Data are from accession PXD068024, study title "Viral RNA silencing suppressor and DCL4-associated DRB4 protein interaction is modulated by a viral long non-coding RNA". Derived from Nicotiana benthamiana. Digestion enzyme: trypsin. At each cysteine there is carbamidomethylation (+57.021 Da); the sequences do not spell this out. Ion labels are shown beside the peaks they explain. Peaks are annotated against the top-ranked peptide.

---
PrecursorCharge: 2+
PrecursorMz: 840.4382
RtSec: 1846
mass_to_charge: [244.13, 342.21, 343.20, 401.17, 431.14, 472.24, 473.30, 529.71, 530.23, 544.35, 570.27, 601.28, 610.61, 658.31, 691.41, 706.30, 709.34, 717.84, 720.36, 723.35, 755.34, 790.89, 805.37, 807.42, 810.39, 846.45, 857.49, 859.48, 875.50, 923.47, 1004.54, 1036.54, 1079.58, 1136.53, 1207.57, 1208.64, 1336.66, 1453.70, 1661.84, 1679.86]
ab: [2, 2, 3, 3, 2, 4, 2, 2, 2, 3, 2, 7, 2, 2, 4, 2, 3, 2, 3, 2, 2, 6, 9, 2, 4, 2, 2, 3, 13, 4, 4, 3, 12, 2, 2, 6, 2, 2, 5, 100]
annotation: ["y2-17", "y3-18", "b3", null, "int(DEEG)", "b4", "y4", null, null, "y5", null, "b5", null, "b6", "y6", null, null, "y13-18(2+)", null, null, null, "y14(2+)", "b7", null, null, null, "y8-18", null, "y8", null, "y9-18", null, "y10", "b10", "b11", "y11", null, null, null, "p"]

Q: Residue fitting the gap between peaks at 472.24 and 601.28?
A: The residue mass of glutamate (E) is 129.04, which matches the gap of 129.04.

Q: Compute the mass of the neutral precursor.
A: 1678.862 Da, i.e. (m/z − 1.00728) × 2.

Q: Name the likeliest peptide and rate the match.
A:
1. VKDEEGFPSFALVNK, confident, 99%

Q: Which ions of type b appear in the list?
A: b3, b4, b5, b6, b7, b10 and b11.